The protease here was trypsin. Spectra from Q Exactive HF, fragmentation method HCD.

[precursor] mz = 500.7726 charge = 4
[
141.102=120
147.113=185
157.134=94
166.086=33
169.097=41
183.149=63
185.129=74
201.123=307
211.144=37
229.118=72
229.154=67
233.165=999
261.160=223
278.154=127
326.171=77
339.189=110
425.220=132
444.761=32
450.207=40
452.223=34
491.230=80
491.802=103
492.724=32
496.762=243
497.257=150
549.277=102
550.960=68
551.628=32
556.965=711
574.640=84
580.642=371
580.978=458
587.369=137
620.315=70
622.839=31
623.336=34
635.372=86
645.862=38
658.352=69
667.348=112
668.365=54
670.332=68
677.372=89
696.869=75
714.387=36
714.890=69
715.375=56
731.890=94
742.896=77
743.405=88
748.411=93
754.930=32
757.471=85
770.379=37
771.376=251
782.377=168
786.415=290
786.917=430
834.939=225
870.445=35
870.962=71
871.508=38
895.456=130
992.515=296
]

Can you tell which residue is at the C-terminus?
K, that is, lysine.

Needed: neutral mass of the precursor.
1999.061 Da, the result of (m/z minus 1.00728) times 4.

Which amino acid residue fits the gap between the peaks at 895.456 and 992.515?
Observed 97.059, residue mass 97.053, matched to proline (P).

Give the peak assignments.
internal-AP-CO 141.102, y1 147.113, internal-IA-CO 157.134, internal-AP 169.097, internal-PL-CO 183.149, internal-IA 185.129, internal-LD-CO 201.123, internal-PL 211.144, internal-LD 229.118, a2 233.165, b2 261.160, y2 278.154, internal-PLD 326.171, y3 425.220, y8 2+ 496.762, internal-PSGHGL 549.277, y15 3+ 556.965, y16 3+ 580.642, y16 3+ 13C 580.978, y11 2+ 645.862, b13-H2O 2+ 658.352, y5 667.348, y12 2+ 714.387, b14-H2O 2+ 714.890, y13 2+ 742.896, y13 2+ 13C 743.405, y6 782.377, y14 2+ 786.415, y14 2+ 13C 786.917, y15 2+ 834.939, y16 2+ 870.445, y7 895.456, y8 992.515

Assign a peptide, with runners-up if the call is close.
FIAPSGHGLKPLDIEFMK
P(correct): 0.99

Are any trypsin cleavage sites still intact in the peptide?
Zero.

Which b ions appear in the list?
b2.

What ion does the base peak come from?
m/z 233.165 is a2: the first 2 residues (FI), charge 1+, minus CO.

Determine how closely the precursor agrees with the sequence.
The calculated m/z is 500.7723, so the error is +0.6 ppm.